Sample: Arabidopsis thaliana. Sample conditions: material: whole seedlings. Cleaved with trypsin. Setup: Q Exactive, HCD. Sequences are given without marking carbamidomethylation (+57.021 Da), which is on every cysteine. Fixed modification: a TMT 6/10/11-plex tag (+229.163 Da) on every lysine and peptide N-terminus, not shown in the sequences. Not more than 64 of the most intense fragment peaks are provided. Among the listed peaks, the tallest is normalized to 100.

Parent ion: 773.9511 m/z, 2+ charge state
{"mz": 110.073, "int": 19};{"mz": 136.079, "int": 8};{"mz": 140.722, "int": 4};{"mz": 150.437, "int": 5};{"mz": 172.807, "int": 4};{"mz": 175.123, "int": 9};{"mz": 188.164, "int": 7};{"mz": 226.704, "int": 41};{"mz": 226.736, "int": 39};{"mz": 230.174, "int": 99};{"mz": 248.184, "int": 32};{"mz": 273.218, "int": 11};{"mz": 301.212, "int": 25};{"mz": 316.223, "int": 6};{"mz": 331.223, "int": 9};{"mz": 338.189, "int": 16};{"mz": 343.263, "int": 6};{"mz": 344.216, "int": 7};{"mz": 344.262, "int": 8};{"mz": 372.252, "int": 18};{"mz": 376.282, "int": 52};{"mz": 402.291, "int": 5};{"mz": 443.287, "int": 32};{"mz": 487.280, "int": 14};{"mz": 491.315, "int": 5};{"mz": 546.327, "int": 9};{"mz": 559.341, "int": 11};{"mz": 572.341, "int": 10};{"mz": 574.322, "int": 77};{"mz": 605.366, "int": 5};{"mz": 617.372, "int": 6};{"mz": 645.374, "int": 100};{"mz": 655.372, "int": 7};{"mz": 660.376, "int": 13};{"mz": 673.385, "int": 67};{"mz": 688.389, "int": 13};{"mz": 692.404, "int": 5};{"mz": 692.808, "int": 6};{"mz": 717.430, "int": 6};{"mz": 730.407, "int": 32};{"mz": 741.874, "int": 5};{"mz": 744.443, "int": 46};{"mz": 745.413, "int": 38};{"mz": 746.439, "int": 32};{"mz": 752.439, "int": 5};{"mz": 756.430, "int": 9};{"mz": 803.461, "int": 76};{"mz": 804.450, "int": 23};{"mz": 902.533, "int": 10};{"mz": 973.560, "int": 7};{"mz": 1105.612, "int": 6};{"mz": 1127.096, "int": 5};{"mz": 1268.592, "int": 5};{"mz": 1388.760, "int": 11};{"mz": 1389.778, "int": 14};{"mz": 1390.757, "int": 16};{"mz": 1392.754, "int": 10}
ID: AAAMAVPTNDK, probability 99%
PTMs: only the fixed ones; Molecular formula: C61[13C]8H117N15[15N]2O20S; Calculated mass: 1545.8591 Da; Backbone bonds with an ion: 9 of 10; Observed mass: 1545.888 Da; Order taken from the database: P7-T8
Interpreted peaks:
- y1, 376.282
- y2, 491.315
- y3, 605.366
- y5, 803.461
- y6, 902.533
- y7, 973.560
- y7++, 487.280
- b1, 301.212
- b2, 372.252
- b3, 443.287
- b4, 574.322
- b5, 645.374
- b6, 744.443
- y4-H2O, 688.389
- a1, 273.218
- a2, 344.262
- a5, 617.372
- tag ion, 230.174